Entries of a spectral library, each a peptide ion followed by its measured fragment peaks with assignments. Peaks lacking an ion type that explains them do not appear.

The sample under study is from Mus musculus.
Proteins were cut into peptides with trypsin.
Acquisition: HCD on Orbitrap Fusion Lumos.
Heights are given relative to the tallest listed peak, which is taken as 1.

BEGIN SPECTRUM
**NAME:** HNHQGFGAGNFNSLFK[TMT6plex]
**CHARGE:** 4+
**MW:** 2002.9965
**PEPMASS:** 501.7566
(120.081, 0.62) (imm(F))
(230.170, 0.13) (tag ion)
(235.083, 0.03) (b2-NH3)
(252.109, 0.10) (b2)
(259.117, 0.05) (b4++)
(262.119, 0.06) (int. NF)
(287.628, 0.10) (b5++)
(371.158, 0.17) (b3-H2O)
(376.276, 0.58) (y1)
(381.160, 0.04) (b7-NH3++)
(389.168, 0.07) (b3)
(389.673, 0.26) (b7++)
(425.192, 0.14) (b8++)
(453.702, 0.14) (b9++)
(510.724, 0.21) (b10++)
(517.227, 0.05) (b4)
(523.344, 1.00) (y2)
(574.249, 0.05) (b5)
(584.258, 0.03) (b11++)
(636.428, 0.12) (y3)
(721.317, 0.07) (b6)
(723.461, 0.10) (y4)
(778.337, 0.06) (b7)
(849.375, 0.04) (b8)
(906.396, 0.07) (b9)
(1020.439, 0.10) (b10)
END SPECTRUM
Match confidence: high

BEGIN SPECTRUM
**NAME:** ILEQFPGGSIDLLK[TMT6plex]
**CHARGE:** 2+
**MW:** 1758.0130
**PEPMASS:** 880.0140
(120.081, 0.07) (imm(F))
(155.081, 0.04) (int. PG)
(199.181, 0.23) (a2)
(212.103, 0.07) (int. PGG)
(227.175, 0.21) (b2)
(230.170, 0.14) (tag ion)
(240.098, 0.16) (int. EQ-H2O)
(243.134, 0.09) (int. LE)
(248.139, 0.06) (int. QF-CO)
(258.109, 0.15) (int. EQ)
(276.135, 0.05) (int. QF)
(299.135, 0.07) (int. PGGS)
(356.218, 0.08) (b3)
(371.193, 0.13) (int. LEQ)
(376.276, 0.38) (y1)
(387.167, 0.04) (int. EQF-H2O)
(405.177, 0.05) (int. EQF)
(484.277, 0.04) (b4)
(489.360, 0.27) (y2)
(527.246, 0.12) (int. PGGSID)
(564.845, 0.07) (y9++)
(602.444, 0.40) (y3)
(717.471, 0.29) (y4)
(830.555, 0.11) (y5)
(917.586, 0.08) (y6)
(974.608, 0.10) (y7)
(1031.629, 0.21) (y8)
(1110.671, 0.07) (y9-H2O)
(1128.682, 1.00) (y9)
(1275.750, 0.08) (y10)
END SPECTRUM
Match confidence: high